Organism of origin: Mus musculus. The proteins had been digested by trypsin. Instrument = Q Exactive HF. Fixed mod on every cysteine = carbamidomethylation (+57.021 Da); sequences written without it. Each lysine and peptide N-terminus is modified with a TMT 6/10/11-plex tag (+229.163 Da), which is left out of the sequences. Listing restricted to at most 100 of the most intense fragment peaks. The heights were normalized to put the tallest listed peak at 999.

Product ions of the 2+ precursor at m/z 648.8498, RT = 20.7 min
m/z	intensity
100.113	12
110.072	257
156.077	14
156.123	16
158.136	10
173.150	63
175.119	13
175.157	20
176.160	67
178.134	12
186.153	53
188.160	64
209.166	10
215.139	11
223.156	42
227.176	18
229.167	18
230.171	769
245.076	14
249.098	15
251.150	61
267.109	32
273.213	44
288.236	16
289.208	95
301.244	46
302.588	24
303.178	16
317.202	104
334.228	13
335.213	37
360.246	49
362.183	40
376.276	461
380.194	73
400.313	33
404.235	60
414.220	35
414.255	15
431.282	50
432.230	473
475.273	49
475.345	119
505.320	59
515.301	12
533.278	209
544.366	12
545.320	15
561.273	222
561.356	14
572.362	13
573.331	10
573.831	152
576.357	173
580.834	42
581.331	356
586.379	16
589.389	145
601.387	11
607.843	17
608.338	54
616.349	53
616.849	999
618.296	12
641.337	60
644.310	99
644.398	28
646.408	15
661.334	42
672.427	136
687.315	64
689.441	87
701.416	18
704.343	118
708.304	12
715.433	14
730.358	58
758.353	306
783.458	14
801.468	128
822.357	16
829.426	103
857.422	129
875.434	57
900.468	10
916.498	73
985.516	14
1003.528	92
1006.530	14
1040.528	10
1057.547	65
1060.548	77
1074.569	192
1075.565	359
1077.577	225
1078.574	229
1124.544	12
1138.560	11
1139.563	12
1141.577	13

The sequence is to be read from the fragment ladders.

The precursor ion at m/z 648.8498 carries charge 2+, so its neutral mass is 1295.685 Da.

Take water plus a proton (19.018) as the start and read the y series from the C-terminus:
y1 376.276: +357.258 = K(+229.16)
y2 475.345: +99.069 = V
y3 589.389: +114.044 = N
Whole peptide (MH+) minus the last y ion: 707.30 = a gap of unknown composition

From a start of one proton (1.007), the b ions read from the N-terminal end:
b1 317.202: +316.195 = S with the terminal +229.16
b2 432.230: +115.028 = D
b3 561.273: +129.043 = E
b4 708.304: +147.031 = M(+15.99)
b5 822.357: +114.053 = N
Delta (MH+ - H2O - last b): 456.32 = perhaps K(+229.16) + V (order unknown)

SDEM[Oxidation]NVK is the matched peptide, and its calculated mass is 1295.680 Da.

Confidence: 0.99
Peak annotations:
y1 376.276
y2 475.345
y3 589.389
b1 317.202
b2 432.230
b3 561.273
b4 708.304
b5 822.357
y3-NH3 572.362
y4-CH4SO 672.427
y5-CH4SO 801.468
y6-CH4SO 916.498
b2-H2O 414.220
b4-CH4SO 644.310
b5-CH4SO 758.353
b6-CH4SO 857.422
a1 289.208
a2 404.235
a3 533.278
parent-CH4SO^2 616.849
intact tag 230.171